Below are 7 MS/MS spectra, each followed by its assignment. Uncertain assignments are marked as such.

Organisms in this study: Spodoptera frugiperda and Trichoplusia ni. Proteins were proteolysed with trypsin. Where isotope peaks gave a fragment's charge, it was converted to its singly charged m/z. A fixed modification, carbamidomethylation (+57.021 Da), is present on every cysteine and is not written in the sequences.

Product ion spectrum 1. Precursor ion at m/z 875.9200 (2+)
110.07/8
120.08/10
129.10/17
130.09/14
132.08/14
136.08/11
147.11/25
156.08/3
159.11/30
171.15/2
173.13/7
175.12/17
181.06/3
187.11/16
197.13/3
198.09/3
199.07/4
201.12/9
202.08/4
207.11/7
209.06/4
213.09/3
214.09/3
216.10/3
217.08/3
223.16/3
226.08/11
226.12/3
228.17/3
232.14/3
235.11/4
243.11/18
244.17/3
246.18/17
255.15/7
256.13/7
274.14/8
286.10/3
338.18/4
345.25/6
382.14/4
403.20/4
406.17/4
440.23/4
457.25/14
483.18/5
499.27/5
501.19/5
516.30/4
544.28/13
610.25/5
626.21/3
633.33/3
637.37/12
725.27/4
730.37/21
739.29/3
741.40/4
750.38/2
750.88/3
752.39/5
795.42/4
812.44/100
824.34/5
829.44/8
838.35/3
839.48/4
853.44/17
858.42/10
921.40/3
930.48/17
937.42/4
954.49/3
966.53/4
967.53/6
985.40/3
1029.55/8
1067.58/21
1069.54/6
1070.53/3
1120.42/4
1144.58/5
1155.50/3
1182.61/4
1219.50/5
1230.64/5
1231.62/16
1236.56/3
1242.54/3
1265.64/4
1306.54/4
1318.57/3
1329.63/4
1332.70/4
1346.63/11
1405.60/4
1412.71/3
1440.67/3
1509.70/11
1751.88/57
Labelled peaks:
| m/z | ion |
|---|---|
| 147.11 | y1 |
| 246.18 | y2 |
| 345.25 | y3 |
| 954.49 | y8 |
| 1182.61 | y10 |
| 1329.63 | y11 |
| 187.11 | b2 |
| 274.14 | b3 |
| 1405.60 | b12 |
| 129.10 | y1-H2O |
| 130.09 | y1-NH3 |
| 228.17 | y2-H2O |
| 1265.64 | y11-CH4SO |
| 1412.71 | y12-CH4SO |
| 256.13 | b3-H2O |
| 403.20 | b4-H2O |
| 1440.67 | b13-CH4SO |
| 159.11 | a2 |
| 110.07 | immonium H |
| 120.08 | immonium F |
Best match: SVSFM[Oxidation]LDDHEEVVVK via the M+1 peak
P(correct): 0.95

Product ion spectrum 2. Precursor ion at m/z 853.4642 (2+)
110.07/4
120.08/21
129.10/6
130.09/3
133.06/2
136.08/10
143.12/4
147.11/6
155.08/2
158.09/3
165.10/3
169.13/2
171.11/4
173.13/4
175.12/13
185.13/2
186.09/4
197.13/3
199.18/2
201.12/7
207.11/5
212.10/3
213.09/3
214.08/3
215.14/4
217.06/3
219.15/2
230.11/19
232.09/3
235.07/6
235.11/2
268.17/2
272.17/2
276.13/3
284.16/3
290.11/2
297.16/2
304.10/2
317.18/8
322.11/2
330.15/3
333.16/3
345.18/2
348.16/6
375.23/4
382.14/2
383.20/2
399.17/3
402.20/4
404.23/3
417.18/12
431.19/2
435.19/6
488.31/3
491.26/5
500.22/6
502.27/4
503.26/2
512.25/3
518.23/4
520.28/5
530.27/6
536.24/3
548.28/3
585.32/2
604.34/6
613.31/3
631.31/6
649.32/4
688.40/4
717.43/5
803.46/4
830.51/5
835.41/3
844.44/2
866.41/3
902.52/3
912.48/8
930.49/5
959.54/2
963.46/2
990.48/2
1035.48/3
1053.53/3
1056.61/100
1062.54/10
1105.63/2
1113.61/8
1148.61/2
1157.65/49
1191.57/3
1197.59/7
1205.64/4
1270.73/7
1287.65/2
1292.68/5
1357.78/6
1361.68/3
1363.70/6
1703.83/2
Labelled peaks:
| m/z | ion |
|---|---|
| 175.12 | y1 |
| 404.23 | y4 |
| 491.26 | y5 |
| 604.34 | y6 |
| 717.43 | y7 |
| 830.51 | y8 |
| 959.54 | y9 |
| 1056.61 | y10 |
| 1157.65 | y11 |
| 1270.73 | y12 |
| 1357.78 | y13 |
| 201.12 | b2 |
| 348.16 | b3 |
| 435.19 | b4 |
| 548.28 | b5 |
| 649.32 | b6 |
| 158.09 | y1-NH3 |
| 284.16 | b3-CH4SO |
| 330.15 | b3-H2O |
| 417.18 | b4-H2O |
| 530.27 | b5-H2O |
| 585.32 | b6-CH4SO |
| 631.31 | b6-H2O |
| 173.13 | a2 |
| 520.28 | a5 |
| 844.44 | parent-NH3^2 |
| 197.13 | int LT-H2O |
| 212.10 | int SAA-H2O |
| 215.14 | int LT |
| 217.06 | int SM[Oxidation]-H2O |
| 230.11 | int SAA |
| 235.07 | int SM[Oxidation] |
| 304.10 | int SM[Oxidation]S-H2O |
| 322.11 | int SM[Oxidation]S |
Best match: LSM[Oxidation]SLTPEILLSSAAR via the M+1 peak
P(correct): 0.99
Source protein: Mitochondrial coenzyme A diphosphatase NUDT8 (LOC118271735, A0A9R0D7R2)

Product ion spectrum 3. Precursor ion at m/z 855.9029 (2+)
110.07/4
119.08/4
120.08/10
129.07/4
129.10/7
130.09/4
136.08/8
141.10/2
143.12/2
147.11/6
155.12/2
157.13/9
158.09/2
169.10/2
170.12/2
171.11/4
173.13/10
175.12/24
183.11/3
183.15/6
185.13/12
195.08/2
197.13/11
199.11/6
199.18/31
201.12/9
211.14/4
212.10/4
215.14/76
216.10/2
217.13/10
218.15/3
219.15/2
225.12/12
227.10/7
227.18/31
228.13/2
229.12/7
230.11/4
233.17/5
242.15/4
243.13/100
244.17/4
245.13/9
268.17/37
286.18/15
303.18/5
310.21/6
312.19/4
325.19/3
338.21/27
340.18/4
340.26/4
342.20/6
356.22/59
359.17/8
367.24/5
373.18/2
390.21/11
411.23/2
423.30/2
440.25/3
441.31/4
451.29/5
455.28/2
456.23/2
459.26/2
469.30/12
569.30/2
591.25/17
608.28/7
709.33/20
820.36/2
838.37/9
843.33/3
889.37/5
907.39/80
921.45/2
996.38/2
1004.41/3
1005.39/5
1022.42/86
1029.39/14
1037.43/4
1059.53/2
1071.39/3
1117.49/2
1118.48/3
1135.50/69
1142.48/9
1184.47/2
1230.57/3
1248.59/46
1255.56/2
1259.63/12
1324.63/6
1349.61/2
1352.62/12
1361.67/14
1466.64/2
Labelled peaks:
| m/z | ion |
|---|---|
| 175.12 | y1 |
| 843.33 | y6 |
| 1029.39 | y8 |
| 1142.48 | y9 |
| 1255.56 | y10 |
| 1352.62 | y11 |
| 1466.64 | y12 |
| 245.13 | b2 |
| 359.17 | b3 |
| 456.23 | b4 |
| 158.09 | y1-NH3 |
| 217.13 | a2 |
| 120.08 | immonium F |
| 136.08 | immonium Y |
Best match: PFNPLLGETYECDR
P(correct): 0.55

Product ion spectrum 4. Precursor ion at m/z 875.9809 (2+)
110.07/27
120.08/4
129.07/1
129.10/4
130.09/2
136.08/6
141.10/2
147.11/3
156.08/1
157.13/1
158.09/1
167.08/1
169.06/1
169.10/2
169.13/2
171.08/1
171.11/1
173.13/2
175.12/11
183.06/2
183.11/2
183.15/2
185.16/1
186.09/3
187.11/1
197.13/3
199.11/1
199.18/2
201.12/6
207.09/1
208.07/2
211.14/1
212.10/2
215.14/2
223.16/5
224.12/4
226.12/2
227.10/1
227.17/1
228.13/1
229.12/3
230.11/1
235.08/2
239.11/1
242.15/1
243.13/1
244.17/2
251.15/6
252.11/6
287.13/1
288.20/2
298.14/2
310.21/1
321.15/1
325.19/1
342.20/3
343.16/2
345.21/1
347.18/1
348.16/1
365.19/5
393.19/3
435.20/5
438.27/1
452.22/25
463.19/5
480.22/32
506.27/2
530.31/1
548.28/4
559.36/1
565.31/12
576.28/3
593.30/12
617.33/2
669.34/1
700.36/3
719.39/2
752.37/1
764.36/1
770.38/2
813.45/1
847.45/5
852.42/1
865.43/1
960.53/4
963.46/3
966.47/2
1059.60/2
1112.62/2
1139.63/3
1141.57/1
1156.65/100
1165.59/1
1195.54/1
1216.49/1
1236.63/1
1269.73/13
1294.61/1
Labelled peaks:
| m/z | ion |
|---|---|
| 175.12 | y1 |
| 559.36 | y5 |
| 719.39 | y6 |
| 847.45 | y7 |
| 960.53 | y8 |
| 1059.60 | y9 |
| 1156.65 | y10 |
| 1269.73 | y11 |
| 229.12 | b2 |
| 343.16 | b3 |
| 480.22 | b4 |
| 593.30 | b5 |
| 158.09 | y1-NH3 |
| 1139.63 | y10-NH3 |
| 463.19 | b4-NH3 |
| 576.28 | b5-NH3 |
| 201.12 | a2 |
| 452.22 | a4 |
| 565.31 | a5 |
| 169.13 | int PV-CO |
| 183.15 | int LP-CO |
| 197.13 | int PV |
| 211.14 | int LP |
| 215.14 | int TI |
| 223.16 | int HL-CO |
| 224.12 | int NH-CO |
| 228.13 | int LN |
| 242.15 | int IQ |
| 251.15 | int HL |
| 252.11 | int NH |
| 310.21 | int LPV |
| 365.19 | int LNH |
| 438.27 | int PVIQ |
| 669.34 | int PVIQCA |
| 110.07 | immonium H |
Best match: DLNHLPVIQCATIVR via the M+2 peak
P(correct): 0.99

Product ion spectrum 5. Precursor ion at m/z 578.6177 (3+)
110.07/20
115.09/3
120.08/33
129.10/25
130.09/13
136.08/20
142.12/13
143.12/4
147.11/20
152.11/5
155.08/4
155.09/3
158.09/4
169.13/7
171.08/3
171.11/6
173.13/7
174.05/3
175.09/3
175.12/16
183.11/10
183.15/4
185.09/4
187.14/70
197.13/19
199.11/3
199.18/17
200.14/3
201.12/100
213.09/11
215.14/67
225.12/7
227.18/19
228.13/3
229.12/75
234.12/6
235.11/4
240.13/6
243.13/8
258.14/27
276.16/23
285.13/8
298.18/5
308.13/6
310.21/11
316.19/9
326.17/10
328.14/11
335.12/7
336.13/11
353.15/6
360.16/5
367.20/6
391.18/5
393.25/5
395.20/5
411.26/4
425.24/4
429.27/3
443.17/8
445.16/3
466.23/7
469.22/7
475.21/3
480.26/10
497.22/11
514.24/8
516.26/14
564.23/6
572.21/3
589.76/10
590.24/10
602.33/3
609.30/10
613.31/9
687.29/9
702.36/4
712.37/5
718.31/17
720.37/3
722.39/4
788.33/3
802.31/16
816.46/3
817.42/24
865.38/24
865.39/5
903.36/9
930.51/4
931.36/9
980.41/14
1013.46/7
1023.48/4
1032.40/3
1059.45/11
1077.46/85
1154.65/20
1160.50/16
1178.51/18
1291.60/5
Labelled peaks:
| m/z | ion |
|---|---|
| 147.11 | y1 |
| 276.16 | y2 |
| 391.18 | y3 |
| 718.31 | y5 |
| 865.38 | y6 |
| 980.41 | y7 |
| 1077.46 | y8 |
| 1178.51 | y9 |
| 589.76 | y9^2 |
| 1291.60 | y10 |
| 229.12 | b2 |
| 129.10 | y1-H2O |
| 130.09 | y1-NH3 |
| 258.14 | y2-H2O |
| 564.23 | y4-NH3 |
| 1059.45 | y8-H2O |
| 1160.50 | y9-H2O |
| 425.24 | b4-H2O |
| 201.12 | a2 |
| 171.11 | int TP-CO |
| 185.09 | int PD-CO |
| 187.14 | int LT-CO |
| 197.13 | int LT-H2O |
| 199.11 | int TP |
| 213.09 | int PD |
| 215.14 | int LT |
| 225.12 | int EL-H2O |
| 243.13 | int EL |
| 285.13 | int FH |
| 298.18 | int TIT-H2O |
| 316.19 | int TIT |
| 360.16 | int PDF |
| 429.27 | int LTIT |
| 443.17 | int HW[Trp->Kynurenin]D |
| 475.21 | int FHW[Trp->Kynurenin] |
| 497.22 | int PDFH |
| 572.21 | int HW[Trp->Kynurenin]DE |
| 687.29 | int PDFHW[Trp->Kynurenin] |
| 802.31 | int PDFHW[Trp->Kynurenin]D |
| 110.07 | immonium H |
| 120.08 | immonium F |
Best match: VELTITPDFHW[Trp->Kynurenin]DEK
P(correct): 0.90

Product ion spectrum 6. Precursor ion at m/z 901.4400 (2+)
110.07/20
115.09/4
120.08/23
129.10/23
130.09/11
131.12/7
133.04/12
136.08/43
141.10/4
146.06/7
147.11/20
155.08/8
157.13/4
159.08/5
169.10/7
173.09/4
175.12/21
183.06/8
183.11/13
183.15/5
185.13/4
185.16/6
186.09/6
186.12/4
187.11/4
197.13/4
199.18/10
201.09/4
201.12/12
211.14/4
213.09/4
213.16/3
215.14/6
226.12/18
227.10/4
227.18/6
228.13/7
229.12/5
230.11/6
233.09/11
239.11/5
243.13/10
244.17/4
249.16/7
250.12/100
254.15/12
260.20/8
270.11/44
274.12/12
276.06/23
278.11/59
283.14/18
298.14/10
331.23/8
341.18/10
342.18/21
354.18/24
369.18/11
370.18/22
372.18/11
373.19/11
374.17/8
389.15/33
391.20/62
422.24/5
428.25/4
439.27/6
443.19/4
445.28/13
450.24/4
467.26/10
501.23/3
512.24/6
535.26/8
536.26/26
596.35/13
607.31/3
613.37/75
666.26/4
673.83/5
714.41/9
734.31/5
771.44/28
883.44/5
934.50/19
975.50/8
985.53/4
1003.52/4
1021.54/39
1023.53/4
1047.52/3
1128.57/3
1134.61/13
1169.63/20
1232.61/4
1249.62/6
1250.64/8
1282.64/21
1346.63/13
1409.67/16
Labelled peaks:
| m/z | ion |
|---|---|
| 147.11 | y1 |
| 260.20 | y2 |
| 331.23 | y3 |
| 445.28 | y4 |
| 613.37 | y6 |
| 714.41 | y7 |
| 771.44 | y8 |
| 934.50 | y9 |
| 1021.54 | y10 |
| 1134.61 | y11 |
| 1409.67 | y13 |
| 278.11 | b2 |
| 391.20 | b3 |
| 666.26 | b5 |
| 129.10 | y1-H2O |
| 130.09 | y1-NH3 |
| 428.25 | y4-NH3 |
| 596.35 | y6-NH3 |
| 1003.52 | y10-H2O |
| 1232.61 | y12-NH3 |
| 373.19 | b3-H2O |
| 374.17 | b3-NH3 |
| 250.12 | a2 |
| 141.10 | int PA-CO |
| 157.13 | int AL-CO |
| 159.08 | int GT |
| 169.10 | int PA |
| 183.11 | int IS-H2O |
| 185.13 | int AL |
| 186.09 | int AN |
| 201.12 | int IS |
| 229.12 | int DI |
| 274.12 | int LC |
| 276.06 | int CD |
| 283.14 | int PAN |
| 354.18 | int PANA |
| 389.15 | int LCD |
| 467.26 | int PANAL |
| 133.04 | immonium C(cam) |
| 136.08 | immonium Y |
Best match: NYLCDISYGTPANALK via the M+2 peak
P(correct): 0.99

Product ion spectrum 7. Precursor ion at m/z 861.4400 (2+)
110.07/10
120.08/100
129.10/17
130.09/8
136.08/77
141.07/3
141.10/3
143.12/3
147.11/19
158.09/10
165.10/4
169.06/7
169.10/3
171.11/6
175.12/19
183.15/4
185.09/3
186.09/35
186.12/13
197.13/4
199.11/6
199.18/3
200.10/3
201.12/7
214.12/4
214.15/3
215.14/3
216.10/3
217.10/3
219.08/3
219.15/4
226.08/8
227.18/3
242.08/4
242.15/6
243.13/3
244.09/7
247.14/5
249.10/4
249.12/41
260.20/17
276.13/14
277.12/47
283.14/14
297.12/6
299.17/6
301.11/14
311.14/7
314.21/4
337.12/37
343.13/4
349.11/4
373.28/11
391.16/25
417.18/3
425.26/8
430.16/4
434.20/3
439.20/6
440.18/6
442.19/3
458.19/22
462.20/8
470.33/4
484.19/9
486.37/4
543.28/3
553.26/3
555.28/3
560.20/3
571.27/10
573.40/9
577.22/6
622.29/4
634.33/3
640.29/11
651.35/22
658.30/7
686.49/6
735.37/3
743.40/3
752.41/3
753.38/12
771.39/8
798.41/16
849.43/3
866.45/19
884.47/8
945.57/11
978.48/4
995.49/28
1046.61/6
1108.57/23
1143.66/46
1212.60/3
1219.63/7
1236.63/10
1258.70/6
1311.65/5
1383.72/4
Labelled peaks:
| m/z | ion |
|---|---|
| 147.11 | y1 |
| 260.20 | y2 |
| 373.28 | y3 |
| 486.37 | y4 |
| 573.40 | y5 |
| 686.49 | y6 |
| 945.57 | y9 |
| 1046.61 | y10 |
| 1143.66 | y11 |
| 1258.70 | y12 |
| 277.12 | b2 |
| 391.16 | b3 |
| 462.20 | b4 |
| 577.22 | b5 |
| 129.10 | y1-H2O |
| 130.09 | y1-NH3 |
| 560.20 | b5-NH3 |
| 249.12 | a2 |
| 434.20 | a4 |
| 301.11 | int NAD |
| 314.21 | int ISI |
| 430.16 | int ENAD |
| 458.19 | int PTGSD |
| 571.27 | int PTGSDI |
| 120.08 | immonium F |
Best match: FENADPTGSDISIILK via the M+2 peak
P(correct): 0.90